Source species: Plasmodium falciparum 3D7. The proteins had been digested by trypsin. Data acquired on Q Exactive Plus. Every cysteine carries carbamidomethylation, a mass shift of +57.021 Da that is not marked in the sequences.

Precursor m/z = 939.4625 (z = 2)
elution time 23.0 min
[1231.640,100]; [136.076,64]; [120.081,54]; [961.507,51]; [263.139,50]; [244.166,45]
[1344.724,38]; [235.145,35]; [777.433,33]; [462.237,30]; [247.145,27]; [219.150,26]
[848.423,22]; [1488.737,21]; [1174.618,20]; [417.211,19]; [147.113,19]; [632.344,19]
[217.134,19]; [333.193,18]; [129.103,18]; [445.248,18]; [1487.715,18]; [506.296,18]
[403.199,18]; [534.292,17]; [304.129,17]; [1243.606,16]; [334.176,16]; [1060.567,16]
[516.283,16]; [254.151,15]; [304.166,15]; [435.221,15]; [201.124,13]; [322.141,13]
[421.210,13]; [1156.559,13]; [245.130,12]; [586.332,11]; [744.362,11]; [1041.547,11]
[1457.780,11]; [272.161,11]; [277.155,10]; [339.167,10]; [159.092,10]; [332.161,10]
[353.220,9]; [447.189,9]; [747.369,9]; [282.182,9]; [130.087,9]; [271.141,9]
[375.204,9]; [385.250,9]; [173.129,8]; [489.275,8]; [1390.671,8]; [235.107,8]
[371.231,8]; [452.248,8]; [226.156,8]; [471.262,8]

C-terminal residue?
Lysine, symbol K.

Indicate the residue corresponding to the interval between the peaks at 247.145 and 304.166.
A difference of 57.021 is observed; it matches glycine (G), residue mass 57.021.

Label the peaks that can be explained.
147.113 -> y1 +K; 333.193 -> y2 +W; 777.433 -> y6; 1041.547 -> y8 +TY; 1156.559 -> y9 +D; 1243.606 -> y10 +S; 1390.671 -> y11 +F; 1487.715 -> y12 +P; 744.362 -> y12 2+; 247.145 -> b2 +VF; 304.166 -> b3 +G; 129.103 -> y1-H2O; 130.087 -> y1-NH3; 219.150 -> a2; 332.161 -> int(SPF); 445.248 -> int(PSFI); 447.189 -> int(PFSD); 120.081 -> imm. F; 136.076 -> imm. Y; 159.092 -> imm. W

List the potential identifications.
VFGSPFSDTYPSFIWK 99%

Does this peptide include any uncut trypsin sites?
No site was missed.

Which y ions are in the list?
y1, y2, y6, y8, y9, y10, y11 and y12.